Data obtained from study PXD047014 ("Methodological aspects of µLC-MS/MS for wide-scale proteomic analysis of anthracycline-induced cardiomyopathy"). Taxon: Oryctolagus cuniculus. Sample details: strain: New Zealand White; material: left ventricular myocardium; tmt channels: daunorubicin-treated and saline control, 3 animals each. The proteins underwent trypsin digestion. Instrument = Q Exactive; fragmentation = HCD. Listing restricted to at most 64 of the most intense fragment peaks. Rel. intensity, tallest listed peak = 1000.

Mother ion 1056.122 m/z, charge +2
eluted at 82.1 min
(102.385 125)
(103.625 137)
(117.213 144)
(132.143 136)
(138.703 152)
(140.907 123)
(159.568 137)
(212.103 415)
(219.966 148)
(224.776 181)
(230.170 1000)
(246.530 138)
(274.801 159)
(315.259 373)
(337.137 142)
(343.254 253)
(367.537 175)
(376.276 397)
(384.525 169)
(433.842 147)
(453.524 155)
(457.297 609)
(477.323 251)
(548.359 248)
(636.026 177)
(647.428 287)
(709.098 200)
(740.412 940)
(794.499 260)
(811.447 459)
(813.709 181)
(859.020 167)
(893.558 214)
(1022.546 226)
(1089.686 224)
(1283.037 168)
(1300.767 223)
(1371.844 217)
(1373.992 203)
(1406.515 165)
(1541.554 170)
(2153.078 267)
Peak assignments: y1 at 376.276; y2 at 477.323; y3 at 548.359; y4 at 647.428; y5 at 794.499; y6 at 893.558; y8 at 1089.686; b1 at 343.254; b2 at 457.297; b5 at 740.412; b6 at 811.447; b8 at 1022.546; a1 at 315.259; internal NP at 212.103; whole tag at 230.170
Match: (tmt)-LNPADAPNPVVFVATK(tmt) (0.99)
Mods: a TMT 6/10/11-plex tag on the N-terminus and a TMT 6/10/11-plex tag on K16 | Monoisotopic mass: 2110.2192 Da | Share of listed intensity explained: 58% | From protein: Metastasis associated 1 family member 2 (MTA2, G1SW10) | Organism: Oryctolagus cuniculus | Precursor neutral mass: 2110.229 Da | Residues whose order the peaks leave open: P3-D5, P7-N8, P9-V10